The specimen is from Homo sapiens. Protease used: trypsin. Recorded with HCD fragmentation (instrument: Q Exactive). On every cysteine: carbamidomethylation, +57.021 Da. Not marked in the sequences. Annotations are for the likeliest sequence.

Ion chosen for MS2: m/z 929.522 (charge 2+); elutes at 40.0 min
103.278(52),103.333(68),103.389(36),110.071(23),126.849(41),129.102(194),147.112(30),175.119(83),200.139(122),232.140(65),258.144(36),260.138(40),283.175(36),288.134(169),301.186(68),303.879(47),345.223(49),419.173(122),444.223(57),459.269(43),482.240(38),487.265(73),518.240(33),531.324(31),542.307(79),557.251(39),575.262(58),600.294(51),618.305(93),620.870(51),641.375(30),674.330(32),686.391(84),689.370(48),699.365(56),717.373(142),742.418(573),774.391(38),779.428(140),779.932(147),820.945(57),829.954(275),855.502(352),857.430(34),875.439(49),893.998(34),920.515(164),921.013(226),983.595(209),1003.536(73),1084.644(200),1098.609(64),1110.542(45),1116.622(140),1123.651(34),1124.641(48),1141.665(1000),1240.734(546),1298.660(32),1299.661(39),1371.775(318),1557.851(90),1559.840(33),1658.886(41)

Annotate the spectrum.
y1 = 175.119, y2 = 232.140, y3 = 345.223, y5 = 531.324, y7 = 742.418, y8 = 855.502, y9 = 983.595, y10 = 1084.644, y11 = 1141.665, y12 = 1240.734, y12 2+ = 620.870, y13 = 1371.775, y13 2+ = 686.391, y14 = 1557.851, y14 2+ = 779.428, y15 = 1658.886, y15 2+ = 829.954, y16 2+ = 893.998, b2 = 200.139, b3 = 301.186, b4 = 487.265, b5 = 618.305, b6 = 717.373, b7 = 774.391, b8 = 875.439, b9 = 1003.536, b10 = 1116.622, y11-H2O = 1123.651, y11-NH3 = 1124.641, y15-H2O 2+ = 820.945, b3-H2O = 283.175, b5-H2O = 600.294, b6-H2O = 699.365, b8-H2O = 857.430, b10-H2O = 1098.609, a4 = 459.269, parent-H2O 2+ = 920.515, parent-NH3 2+ = 921.013, internal-VGT = 258.144, internal-TW-CO = 260.138, internal-TW = 288.134, internal-TWM = 419.173, internal-TWMV = 518.240, y14 2+ M+1 = 779.932

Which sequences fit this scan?
AKTWMVGTKLPNSVLGR - 0.99

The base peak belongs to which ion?
Ion: y11. m/z: 1141.665. Corresponds to the last 11 residues (GTKLPNSVLGR), charge 1+.

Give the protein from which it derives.
EH domain-containing protein 2 (EHD2, Q9NZN4), residues 472 to 488.

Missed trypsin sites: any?
2, located after K2 and K9.

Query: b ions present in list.
b2, b3, b4, b5, b6, b7, b8, b9 and b10.